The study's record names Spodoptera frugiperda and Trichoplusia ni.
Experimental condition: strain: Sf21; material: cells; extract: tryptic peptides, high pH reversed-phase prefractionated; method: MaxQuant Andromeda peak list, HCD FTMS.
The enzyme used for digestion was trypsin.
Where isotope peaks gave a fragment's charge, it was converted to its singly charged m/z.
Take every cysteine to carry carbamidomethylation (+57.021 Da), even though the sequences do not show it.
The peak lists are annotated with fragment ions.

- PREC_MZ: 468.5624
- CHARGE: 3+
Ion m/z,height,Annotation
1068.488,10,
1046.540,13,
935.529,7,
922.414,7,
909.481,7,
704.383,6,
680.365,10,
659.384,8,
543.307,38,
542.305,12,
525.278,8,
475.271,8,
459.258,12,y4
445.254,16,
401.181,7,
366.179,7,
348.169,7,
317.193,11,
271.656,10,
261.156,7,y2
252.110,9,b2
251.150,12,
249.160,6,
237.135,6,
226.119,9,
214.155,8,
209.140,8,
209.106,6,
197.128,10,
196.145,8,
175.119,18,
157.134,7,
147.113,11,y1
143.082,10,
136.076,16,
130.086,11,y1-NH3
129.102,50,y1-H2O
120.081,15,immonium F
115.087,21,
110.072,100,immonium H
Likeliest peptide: HNTMDAFKPTNK (strong)
PTMs: none | Mass error: -0.7 ppm | Explained intensity: 39% | Bonds covered: 4 of 11 | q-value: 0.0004 | Measured neutral mass: 1402.665 Da